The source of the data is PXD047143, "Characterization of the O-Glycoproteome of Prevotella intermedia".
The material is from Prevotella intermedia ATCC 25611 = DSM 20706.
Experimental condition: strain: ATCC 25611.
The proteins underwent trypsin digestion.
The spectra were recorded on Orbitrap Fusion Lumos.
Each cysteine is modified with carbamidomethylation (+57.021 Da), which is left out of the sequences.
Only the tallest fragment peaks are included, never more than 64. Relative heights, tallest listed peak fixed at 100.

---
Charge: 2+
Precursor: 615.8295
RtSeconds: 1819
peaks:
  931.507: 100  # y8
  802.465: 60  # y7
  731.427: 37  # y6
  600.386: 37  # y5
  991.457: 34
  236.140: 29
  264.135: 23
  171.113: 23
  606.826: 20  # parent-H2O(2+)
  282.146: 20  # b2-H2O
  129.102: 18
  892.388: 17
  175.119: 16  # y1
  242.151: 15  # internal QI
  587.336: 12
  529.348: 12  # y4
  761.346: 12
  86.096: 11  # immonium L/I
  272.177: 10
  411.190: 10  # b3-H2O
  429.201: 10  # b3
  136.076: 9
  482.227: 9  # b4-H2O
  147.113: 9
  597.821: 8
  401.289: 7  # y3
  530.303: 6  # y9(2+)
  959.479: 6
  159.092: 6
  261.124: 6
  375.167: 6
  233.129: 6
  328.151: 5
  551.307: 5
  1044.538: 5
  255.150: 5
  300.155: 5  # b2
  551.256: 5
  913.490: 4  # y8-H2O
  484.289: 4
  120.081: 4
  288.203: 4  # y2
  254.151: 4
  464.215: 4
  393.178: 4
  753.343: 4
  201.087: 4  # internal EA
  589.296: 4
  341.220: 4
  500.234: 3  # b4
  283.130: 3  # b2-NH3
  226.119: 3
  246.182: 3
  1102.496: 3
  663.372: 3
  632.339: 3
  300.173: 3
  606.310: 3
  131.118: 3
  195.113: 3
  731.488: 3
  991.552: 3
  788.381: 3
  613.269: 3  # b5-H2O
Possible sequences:
1. (ac)-EKEAMAQIIR (moderate)
2. EK(ac)EAMAQIIR (very low)
Observed mass: 1229.644 Da